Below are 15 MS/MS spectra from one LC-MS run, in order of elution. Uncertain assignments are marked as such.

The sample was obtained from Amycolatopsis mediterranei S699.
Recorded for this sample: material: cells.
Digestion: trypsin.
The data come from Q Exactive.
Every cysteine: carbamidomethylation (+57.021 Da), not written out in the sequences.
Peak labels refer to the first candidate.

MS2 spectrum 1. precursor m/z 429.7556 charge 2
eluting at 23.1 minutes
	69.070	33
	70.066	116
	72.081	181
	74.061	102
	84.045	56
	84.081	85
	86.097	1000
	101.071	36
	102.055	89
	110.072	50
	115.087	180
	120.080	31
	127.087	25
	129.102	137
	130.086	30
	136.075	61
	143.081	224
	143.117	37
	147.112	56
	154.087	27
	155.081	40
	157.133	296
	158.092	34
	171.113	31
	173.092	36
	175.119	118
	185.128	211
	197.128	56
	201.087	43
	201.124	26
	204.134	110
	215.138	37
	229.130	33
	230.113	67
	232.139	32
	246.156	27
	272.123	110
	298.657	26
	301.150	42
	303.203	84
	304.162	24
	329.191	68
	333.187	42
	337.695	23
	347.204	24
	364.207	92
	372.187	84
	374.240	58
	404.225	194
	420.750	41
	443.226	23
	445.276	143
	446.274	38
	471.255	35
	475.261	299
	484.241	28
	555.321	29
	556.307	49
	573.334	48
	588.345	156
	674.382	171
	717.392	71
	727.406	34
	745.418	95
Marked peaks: 72.081: imm(V), 74.061: imm(T), 84.045: imm(Q-NH3), 84.081: imm(K-NH3), 86.097: imm(L/I), 101.071: imm(Q), 129.102: y1-H2O, 130.086: y1-NH3, 143.117: int(AV-CO), 147.112: y1, 155.081: int(AT-H2O), 157.133: a2, 171.113: int(AV), 173.092: int(AT), 185.128: b2, 204.134: y2, 230.113: int(TQ), 301.150: int(ATQ), 303.203: y3, 337.695: y7++, 364.207: y8-H2O++, 372.187: int(ATQA), 374.240: y4, 420.750: p-H2O++, 445.276: y5, 556.307: b6, 573.334: y6, 674.382: y7, 727.406: y8-H2O, 745.418: y8
Match: IATQAAVGK
Reliability: 99%
Explained intensity: 59%
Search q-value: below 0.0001
Protein's organism: Amycolatopsis mediterranei
Likely also present: AAELAGTAR (2+), giving 143.081: b2, 175.119: y1, 246.156: y2, 272.123: b3, 347.204: y3, 404.225: y4, 475.261: y5, 588.345: y6, 717.392: y7

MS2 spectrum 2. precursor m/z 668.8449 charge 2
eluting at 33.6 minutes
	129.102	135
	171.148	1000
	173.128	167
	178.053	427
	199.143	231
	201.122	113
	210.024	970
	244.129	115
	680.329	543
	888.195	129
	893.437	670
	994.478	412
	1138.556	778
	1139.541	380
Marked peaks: 171.148: a2, 199.143: b2, 680.329: y6, 893.437: y9, 994.478: y10, 1138.556: y12
Match: VVSGTGGVAFSAER
Reliability: 90%
Explained intensity: 60%
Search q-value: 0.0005
Protein's organism: Amycolatopsis mediterranei

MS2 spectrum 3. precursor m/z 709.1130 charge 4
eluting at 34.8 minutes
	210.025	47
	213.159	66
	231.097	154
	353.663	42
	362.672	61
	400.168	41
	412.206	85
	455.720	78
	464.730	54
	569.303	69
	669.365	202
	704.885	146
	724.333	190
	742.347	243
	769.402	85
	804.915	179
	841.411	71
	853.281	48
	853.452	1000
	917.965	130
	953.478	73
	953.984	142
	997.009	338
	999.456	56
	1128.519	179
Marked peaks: 362.672: b8-H2O++, 412.206: b9-H2O++, 455.720: b10-H2O++, 464.730: b10++, 569.303: y18+++, 669.365: y14++, 704.885: y15++, 724.333: b8-H2O, 742.347: b8, 769.402: y16++, 804.915: y17++, 841.411: b9, 853.452: y18++, 917.965: y19++, 953.478: y20++, 953.984: y20++ isotope, 997.009: y21++, 1128.519: b12
Match: RGGAPDSTVSAEPAEAGAGREPATVGGLPR
Reliability: 90%
Explained intensity: 88%
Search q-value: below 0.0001
Protein's organism: Amycolatopsis mediterranei

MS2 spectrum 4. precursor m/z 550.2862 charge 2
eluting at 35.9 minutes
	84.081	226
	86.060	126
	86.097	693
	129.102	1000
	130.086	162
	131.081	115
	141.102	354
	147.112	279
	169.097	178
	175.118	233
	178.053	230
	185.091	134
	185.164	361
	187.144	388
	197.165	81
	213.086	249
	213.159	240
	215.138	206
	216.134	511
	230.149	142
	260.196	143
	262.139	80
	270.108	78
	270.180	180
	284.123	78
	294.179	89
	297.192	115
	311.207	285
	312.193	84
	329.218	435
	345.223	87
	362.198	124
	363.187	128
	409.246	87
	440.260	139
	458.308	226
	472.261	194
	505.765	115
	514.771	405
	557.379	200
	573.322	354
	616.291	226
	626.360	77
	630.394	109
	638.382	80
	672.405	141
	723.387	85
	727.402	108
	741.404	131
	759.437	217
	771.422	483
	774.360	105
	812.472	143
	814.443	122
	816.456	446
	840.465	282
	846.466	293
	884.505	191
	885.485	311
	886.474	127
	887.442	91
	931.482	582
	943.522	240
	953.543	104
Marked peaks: 86.097: imm(L/I), 141.102: a2, 169.097: b2, 175.118: y1, 270.108: int(PDG), 284.123: b3, 345.223: y3, 458.308: y4, 505.765: y10-H2O++, 514.771: y10++, 557.379: y5, 672.405: y6, 759.437: y7, 816.456: y8, 931.482: y9
Match: APDGSDVIVAR
Reliability: 90%
Explained intensity: 28%
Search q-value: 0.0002
Protein's organism: Amycolatopsis mediterranei

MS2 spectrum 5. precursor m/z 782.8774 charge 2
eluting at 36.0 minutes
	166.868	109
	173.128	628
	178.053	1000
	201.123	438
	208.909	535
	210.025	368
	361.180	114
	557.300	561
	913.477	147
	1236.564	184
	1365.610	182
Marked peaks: 173.128: a2, 201.123: b2, 361.180: y3, 557.300: y5
Match: TVEYCNQLPVGER
Reliability: 90%
Explained intensity: 41%
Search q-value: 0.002
Protein's organism: Amycolatopsis mediterranei

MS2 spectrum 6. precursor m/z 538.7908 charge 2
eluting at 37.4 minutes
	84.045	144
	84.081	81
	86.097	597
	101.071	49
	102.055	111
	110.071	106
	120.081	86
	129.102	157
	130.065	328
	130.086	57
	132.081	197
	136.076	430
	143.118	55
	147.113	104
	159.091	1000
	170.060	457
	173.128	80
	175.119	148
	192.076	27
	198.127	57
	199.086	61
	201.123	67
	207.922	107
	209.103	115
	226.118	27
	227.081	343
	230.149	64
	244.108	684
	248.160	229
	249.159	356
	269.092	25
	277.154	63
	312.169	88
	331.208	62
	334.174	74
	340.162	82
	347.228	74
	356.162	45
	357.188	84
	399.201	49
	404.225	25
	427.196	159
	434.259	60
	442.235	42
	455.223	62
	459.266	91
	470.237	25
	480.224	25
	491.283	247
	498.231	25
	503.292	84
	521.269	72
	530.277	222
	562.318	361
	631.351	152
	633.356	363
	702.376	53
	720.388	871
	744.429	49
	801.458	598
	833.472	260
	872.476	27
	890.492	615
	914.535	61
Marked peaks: 84.081: imm(K-NH3), 86.097: imm(L/I), 129.102: y1-H2O, 130.086: y1-NH3, 147.113: y1, 159.091: imm(W), 173.128: int(LS-CO), 201.123: int(LS), 230.149: y2-H2O, 244.108: b2, 248.160: y2, 347.228: y3, 357.188: b3, 434.259: y4, 491.283: y5, 530.277: p-NH3++, 562.318: y6, 633.356: y7, 702.376: y8-H2O, 720.388: y8, 833.472: y9, 872.476: y10-H2O, 890.492: y10
Match: WGLSAAGSVTK
Reliability: 99%
Explained intensity: 55%
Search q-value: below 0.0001
Protein's organism: Amycolatopsis mediterranei
Likely also present: YLGLQVQTR (2+), giving 175.119: y1, 277.154: b2, 334.174: b3, 404.225: y3, 503.292: y4, 631.351: y5, 801.458: y7, 914.535: y8

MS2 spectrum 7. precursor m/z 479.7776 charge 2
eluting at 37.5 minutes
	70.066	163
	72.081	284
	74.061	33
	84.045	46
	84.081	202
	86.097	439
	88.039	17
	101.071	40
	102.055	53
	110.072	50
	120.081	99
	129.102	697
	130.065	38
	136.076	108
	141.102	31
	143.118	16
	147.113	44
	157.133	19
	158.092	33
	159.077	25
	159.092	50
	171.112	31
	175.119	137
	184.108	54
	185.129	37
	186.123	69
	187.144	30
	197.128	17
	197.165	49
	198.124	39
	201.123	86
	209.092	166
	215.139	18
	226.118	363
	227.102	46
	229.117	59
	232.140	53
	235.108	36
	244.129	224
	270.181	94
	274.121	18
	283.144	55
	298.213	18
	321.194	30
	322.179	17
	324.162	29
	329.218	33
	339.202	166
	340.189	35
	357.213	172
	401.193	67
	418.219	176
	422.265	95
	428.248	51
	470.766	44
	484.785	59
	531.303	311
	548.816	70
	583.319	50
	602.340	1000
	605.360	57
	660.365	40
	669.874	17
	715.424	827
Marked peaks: 84.081: imm(K-NH3), 86.097: imm(L/I), 88.039: a1, 157.133: int(LA-CO), 158.092: y1-NH3, 159.092: imm(W), 175.119: y1, 185.129: int(LA), 226.118: b2-H2O, 227.102: b2-NH3, 232.140: y2, 244.129: b2, 298.213: int(LAL), 329.218: a3, 339.202: b3-H2O, 340.189: b3-NH3, 357.213: b3, 401.193: y3-NH3, 418.219: y3, 422.265: y7++, 428.248: b4, 531.303: y4, 602.340: y5, 715.424: y6
Match: DKLALWGR
Reliability: 99%
Explained intensity: 61%
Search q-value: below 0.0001
Protein's organism: Amycolatopsis mediterranei

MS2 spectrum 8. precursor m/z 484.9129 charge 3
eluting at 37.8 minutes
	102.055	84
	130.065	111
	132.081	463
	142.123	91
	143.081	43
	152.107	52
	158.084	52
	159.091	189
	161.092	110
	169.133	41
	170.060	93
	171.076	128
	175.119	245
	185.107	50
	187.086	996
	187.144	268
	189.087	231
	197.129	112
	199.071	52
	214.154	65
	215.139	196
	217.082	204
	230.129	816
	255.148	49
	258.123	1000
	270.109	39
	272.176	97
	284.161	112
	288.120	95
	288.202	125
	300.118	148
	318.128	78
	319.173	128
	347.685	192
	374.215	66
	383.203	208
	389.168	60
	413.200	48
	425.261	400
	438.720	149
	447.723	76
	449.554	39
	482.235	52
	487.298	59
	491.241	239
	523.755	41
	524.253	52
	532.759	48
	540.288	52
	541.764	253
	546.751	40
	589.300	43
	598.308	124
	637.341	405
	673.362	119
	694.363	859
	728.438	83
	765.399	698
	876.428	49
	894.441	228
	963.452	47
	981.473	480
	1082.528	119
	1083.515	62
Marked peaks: 102.055: imm(E), 159.091: imm(W), 161.092: int(TS-CO), 171.076: int(TS-H2O), 175.119: y1, 187.144: int(LT-CO), 189.087: int(TS), 197.129: int(LT-H2O), 199.071: int(SE-H2O), 215.139: int(LT), 217.082: int(SE), 230.129: a2, 258.123: b2, 270.109: int(GPD), 288.120: int(SEA), 288.202: y2, 300.118: int(TSE-H2O), 318.128: int(TSE), 319.173: y5++, 347.685: y6++, 383.203: y7++, 389.168: int(TSEA), 425.261: y3, 438.720: y8-H2O++, 447.723: y8++, 482.235: y9-H2O++, 491.241: y9++, 532.759: y10-H2O++, 540.288: y4, 541.764: y10++, 589.300: y11-H2O++, 598.308: y11++, 637.341: y5, 694.363: y6, 765.399: y7, 876.428: y8-H2O, 894.441: y8, 981.473: y9, 1082.528: y10
Match: AWLTSEAGPDHLR
Reliability: 99%
Explained intensity: 75%
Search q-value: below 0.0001
Protein's organism: Amycolatopsis mediterranei

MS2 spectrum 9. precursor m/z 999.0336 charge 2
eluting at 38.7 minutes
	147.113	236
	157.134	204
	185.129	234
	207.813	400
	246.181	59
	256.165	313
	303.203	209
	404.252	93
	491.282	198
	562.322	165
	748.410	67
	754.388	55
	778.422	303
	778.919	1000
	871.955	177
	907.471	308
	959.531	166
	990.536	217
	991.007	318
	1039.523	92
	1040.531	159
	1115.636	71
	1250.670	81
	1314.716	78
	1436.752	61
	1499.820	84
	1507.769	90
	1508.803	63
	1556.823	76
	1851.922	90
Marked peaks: 147.113: y1, 157.134: a2, 185.129: b2, 246.181: y2, 256.165: b3, 303.203: y3, 404.252: y4, 491.282: y5, 562.322: y6, 748.410: y7, 778.422: y15++, 990.536: p-NH3++, 1039.523: b11
Match: ALAADGANAQRPLWASTGVK
Reliability: 99%
Explained intensity: 42%
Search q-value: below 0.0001
Protein's organism: Amycolatopsis mediterranei

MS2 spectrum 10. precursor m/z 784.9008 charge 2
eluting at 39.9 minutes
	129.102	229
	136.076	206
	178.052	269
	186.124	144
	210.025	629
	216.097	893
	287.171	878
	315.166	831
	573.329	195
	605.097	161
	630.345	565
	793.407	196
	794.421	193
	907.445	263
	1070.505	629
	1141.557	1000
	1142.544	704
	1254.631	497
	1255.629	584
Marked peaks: 129.102: y1-H2O, 136.076: imm(Y), 216.097: b3, 287.171: a4, 315.166: b4, 573.329: y5, 630.345: y6, 793.407: y7, 907.445: y8, 1070.505: y9, 1141.557: y10, 1254.631: y11, 1255.629: y11 isotope
Match: TGGVLAYNYGPETVK
Reliability: 99%
Explained intensity: 77%
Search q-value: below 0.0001
Protein's organism: Amycolatopsis mediterranei

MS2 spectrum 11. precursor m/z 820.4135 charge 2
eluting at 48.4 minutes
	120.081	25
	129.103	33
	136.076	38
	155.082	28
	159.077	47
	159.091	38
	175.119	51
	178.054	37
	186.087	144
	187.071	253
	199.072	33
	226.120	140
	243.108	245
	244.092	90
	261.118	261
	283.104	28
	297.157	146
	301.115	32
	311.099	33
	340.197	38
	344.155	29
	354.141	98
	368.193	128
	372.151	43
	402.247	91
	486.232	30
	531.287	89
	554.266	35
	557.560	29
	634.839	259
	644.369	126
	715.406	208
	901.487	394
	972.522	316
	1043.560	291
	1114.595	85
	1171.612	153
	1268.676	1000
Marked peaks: 155.082: int(PG), 159.077: a2, 159.091: imm(W), 175.119: y1, 186.087: int(GQ), 187.071: b2, 226.120: int(QP), 244.092: b3, 297.157: int(PGAA), 301.115: int(DGQ), 344.155: a4, 354.141: b4-H2O, 368.193: int(PGAAA), 372.151: b4, 402.247: y3, 531.287: y4, 634.839: y12++, 644.369: y5, 715.406: y6, 901.487: y7, 972.522: y8, 1043.560: y9, 1114.595: y10, 1171.612: y11, 1268.676: y12
Match: ADGQPGAAAWALENLR
Reliability: 99%
Explained intensity: 83%
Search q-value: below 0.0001
Protein's organism: Amycolatopsis mediterranei

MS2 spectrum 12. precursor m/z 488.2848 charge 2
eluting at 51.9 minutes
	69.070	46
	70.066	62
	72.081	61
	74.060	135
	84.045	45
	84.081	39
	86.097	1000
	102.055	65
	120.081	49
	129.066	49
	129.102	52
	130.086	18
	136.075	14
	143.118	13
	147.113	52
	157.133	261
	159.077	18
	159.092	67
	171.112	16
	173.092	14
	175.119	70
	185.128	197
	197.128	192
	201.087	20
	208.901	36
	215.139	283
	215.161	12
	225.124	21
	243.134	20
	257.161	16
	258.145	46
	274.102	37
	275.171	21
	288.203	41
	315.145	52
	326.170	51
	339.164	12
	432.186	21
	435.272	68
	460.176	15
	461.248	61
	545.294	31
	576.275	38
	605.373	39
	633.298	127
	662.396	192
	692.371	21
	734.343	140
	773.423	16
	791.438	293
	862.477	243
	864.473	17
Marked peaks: 84.045: imm(E-H2O), 86.097: imm(L/I), 102.055: imm(E), 120.081: imm(F), 143.118: int(GL-CO), 157.133: a2, 171.112: int(GL), 173.092: int(AE-CO), 175.119: y1, 185.128: b2, 201.087: int(AE), 288.203: y2, 435.272: y3, 605.373: y5, 662.396: y6, 773.423: y7-H2O, 791.438: y7, 862.477: y8
Match: IAEGGLFLR
Reliability: 99%
Explained intensity: 58%
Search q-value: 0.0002
Protein's organism: Amycolatopsis mediterranei

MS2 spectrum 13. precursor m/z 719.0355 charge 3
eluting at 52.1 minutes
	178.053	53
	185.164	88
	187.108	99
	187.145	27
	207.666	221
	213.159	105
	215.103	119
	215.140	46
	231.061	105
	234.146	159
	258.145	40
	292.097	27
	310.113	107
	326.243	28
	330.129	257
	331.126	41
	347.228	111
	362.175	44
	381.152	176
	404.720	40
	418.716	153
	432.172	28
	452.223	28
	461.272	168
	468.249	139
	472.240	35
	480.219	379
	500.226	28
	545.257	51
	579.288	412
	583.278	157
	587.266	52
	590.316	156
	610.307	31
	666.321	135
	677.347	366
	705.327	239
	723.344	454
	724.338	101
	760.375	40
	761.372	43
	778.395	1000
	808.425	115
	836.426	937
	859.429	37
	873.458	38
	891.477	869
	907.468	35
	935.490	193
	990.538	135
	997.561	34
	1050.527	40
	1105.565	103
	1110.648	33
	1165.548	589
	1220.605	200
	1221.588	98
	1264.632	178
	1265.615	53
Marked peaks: 185.164: int(LV-CO), 187.108: int(VS), 187.145: int(IT-CO), 213.159: int(LV), 215.103: int(VD), 215.140: int(IT), 231.061: int(DD), 234.146: y2, 258.145: int(SGL), 310.113: b3, 330.129: int(VDD), 331.126: int(SEN), 347.228: y3, 362.175: b8++, 381.152: b4, 418.716: b9++, 432.172: int(TSEN), 452.223: a5, 461.272: y4, 468.249: b10++, 480.219: b5, 579.288: b6, 583.278: b12++, 590.316: y5, 666.321: b7, 677.347: y6, 705.327: b8-H2O, 723.344: b8, 760.375: y7-H2O, 761.372: y7-NH3, 778.395: y7, 836.426: b9, 873.458: y8-H2O, 891.477: y8, 935.490: b10, 990.538: y9, 1050.527: b11, 1105.565: y10, 1165.548: b12, 1220.605: y11, 1264.632: b13
Match: DGHAVVSGLVDDVITSENLSK
Reliability: 99%
Explained intensity: 89%
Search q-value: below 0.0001
Protein's organism: Amycolatopsis mediterranei

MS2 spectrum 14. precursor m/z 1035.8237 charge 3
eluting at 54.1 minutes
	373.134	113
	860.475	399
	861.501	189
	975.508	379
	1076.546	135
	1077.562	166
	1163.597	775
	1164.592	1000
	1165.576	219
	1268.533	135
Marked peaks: 373.134: b4, 860.475: y8, 975.508: y9, 1076.546: y10, 1163.597: y11, 1164.592: y11 isotope
Match: GGEEPSNVDGPVEIFGSDGVSTDGSLTDVLR
Reliability: 60%

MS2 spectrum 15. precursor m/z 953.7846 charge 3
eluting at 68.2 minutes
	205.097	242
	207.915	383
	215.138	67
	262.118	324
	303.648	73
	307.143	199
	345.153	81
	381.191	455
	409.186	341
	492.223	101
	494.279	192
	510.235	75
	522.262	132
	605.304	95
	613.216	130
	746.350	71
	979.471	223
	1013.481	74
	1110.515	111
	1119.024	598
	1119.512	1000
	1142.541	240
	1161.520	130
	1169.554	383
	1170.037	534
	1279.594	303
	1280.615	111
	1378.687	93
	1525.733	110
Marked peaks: 205.097: b2, 215.138: int(IT), 262.118: b3, 381.191: a4, 409.186: b4, 494.279: a5, 522.262: b5, 605.304: b6-H2O, 979.471: y9, 1110.515: y21-NH3++, 1119.024: y21++, 1142.541: y10, 1169.554: b22++, 1279.594: y11, 1378.687: y12, 1525.733: y13
Match: GFGFITPDNGGGDVFVHYSEIQGNGFK
Reliability: 90%
Explained intensity: 57%
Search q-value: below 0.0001
Protein's organism: Amycolatopsis mediterranei